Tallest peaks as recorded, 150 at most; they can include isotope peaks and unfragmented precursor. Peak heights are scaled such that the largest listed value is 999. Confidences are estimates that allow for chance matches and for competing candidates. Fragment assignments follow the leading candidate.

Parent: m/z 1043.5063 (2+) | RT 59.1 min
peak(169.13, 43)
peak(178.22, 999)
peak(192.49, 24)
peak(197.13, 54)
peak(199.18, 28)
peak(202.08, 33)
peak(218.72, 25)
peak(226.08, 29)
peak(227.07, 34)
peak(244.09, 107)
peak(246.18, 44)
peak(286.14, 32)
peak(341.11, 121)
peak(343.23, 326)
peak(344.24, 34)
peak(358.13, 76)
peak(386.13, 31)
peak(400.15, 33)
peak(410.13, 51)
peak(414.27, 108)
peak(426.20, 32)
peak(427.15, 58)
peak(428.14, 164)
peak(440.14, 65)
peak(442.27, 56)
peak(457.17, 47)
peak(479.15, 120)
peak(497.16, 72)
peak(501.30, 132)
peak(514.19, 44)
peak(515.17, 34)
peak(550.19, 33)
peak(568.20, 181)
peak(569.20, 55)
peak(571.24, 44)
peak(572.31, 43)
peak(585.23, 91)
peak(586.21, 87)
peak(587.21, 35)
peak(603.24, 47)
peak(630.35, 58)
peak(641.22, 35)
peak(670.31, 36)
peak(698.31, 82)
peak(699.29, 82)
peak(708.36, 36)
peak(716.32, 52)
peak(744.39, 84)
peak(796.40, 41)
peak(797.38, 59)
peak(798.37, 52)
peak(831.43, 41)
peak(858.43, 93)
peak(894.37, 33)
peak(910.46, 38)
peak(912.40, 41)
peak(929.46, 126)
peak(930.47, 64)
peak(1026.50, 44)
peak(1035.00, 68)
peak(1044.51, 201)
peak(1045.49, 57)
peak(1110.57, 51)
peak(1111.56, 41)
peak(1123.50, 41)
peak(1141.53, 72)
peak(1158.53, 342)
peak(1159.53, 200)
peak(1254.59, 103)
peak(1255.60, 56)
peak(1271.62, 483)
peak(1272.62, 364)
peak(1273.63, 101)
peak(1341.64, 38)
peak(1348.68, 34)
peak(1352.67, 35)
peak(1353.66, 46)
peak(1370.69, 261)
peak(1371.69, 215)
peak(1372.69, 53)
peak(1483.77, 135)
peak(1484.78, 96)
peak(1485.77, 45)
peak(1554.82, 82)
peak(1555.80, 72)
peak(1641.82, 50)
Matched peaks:
  246.18 y(2)
  343.23 y(3)
  414.27 y(4)
  501.30 y(5)
  630.35 y(6)
  744.39 y(7)
  858.43 y(8)
  929.46 y(9)
  1158.53 y(11)
  1271.62 y(12)
  1370.69 y(13)
  1483.77 y(14)
  1554.82 y(15)
  1641.82 y(16)
  244.09 b(2)
  358.13 b(3)
  603.24 b(6)
  716.32 b(7)
  1026.50 y(10)-H2O
  1141.53 y(11)-NH3
  1254.59 y(12)-NH3
  1352.67 y(13)-H2O
  1353.66 y(13)-NH3
  226.08 b(2)-H2O
  227.07 b(2)-NH3
  341.11 b(3)-NH3
  427.15 b(4)-H2O
  428.14 b(4)-NH3
  514.19 b(5)-H2O
  515.17 b(5)-NH3
  585.23 b(6)-H2O
  586.21 b(6)-NH3
  698.31 b(7)-H2O
  699.29 b(7)-NH3
  797.38 b(8)-H2O
  910.46 b(9)-H2O
  1035.00 precursor-NH3^2+
  169.13 internal PV-CO
  197.13 internal PV
  202.08 internal NS
  344.24 y(3) isotope
  930.47 y(9) isotope
  1159.53 y(11) isotope
  1255.60 y(12)-NH3 isotope
  1272.62 y(12) isotope
  1273.63 y(12) 2nd isotope
  1371.69 y(13) isotope
  1372.69 y(13) 2nd isotope
  1484.78 y(14) isotope
  1485.77 y(14) 2nd isotope
Candidates, best first:
1. QDNSSALVLNDANNESAPVK | secure
Modified residues: none
Matched intensity: 65%
Cleavages seen: 16 of 19
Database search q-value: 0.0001
Neutral mass: 2084.998 Da

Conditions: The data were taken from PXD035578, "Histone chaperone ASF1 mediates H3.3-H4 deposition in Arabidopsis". Taxonomy: Arabidopsis thaliana. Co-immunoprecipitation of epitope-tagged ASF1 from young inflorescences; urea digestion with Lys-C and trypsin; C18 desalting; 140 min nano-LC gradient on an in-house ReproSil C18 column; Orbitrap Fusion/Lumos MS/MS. Recorded for this sample: strain: Col-0; method: IP-MS, 140 min gradient, Orbitrap. Proteins were cut into peptides with trypsin. For these spectra the fragmentation method was HCD.